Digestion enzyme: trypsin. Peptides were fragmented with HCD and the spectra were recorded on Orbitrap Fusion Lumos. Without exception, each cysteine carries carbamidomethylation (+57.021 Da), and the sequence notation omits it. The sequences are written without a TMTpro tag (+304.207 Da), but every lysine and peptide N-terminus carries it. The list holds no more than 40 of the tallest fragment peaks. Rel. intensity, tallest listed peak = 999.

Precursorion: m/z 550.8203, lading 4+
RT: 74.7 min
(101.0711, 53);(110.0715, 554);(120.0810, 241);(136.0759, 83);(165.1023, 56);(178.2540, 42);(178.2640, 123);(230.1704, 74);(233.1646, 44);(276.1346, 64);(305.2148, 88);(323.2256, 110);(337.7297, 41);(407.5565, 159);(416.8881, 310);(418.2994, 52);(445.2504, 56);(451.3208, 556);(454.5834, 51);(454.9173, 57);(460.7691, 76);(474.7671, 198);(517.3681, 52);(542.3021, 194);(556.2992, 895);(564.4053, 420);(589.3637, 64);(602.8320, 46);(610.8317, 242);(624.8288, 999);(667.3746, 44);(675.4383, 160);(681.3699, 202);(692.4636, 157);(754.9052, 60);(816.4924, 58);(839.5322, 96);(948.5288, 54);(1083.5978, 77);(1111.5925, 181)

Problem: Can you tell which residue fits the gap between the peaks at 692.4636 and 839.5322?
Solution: A gap of 147.0686 fits phenylalanine (F), residue mass 147.0684.

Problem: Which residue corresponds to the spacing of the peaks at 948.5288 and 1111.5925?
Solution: Between the peaks lies a gap of 163.0637, matching tyrosine (Y), for which the residue mass is 163.0633.

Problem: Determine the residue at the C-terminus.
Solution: Lysine, written K.

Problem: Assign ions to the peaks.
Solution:
- 101.0711: Imm-Q
- 110.0715: Imm-H
- 120.0810: Imm-F
- 136.0759: Imm-Y
- 276.1346: internal-FQ
- 305.2148: intact tag
- 416.8881: b7+++
- 451.3208: y1
- 454.5834: b8+++
- 454.9173: b8+++ 13C
- 474.7671: b5++
- 556.2992: b6++
- 564.4053: y2
- 624.8288: b7++
- 681.3699: b8++
- 692.4636: y3
- 754.9052: b9++
- 839.5322: y4
- 948.5288: b5
- 1083.5978: a6
- 1111.5925: b6

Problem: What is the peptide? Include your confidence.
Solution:
  RLENMYHLFQLK (99%)

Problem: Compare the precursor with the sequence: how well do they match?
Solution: That is an error of +1.7 ppm, since the calculated m/z is 550.8194.

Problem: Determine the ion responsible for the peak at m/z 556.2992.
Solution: m/z 556.2992 is due to b6++, that is, the first 6 residues (RLENMY), charge 2+.

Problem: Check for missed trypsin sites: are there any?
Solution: 1, C-terminal to R1.

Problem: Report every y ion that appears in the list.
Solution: y1, y2, y3 and y4.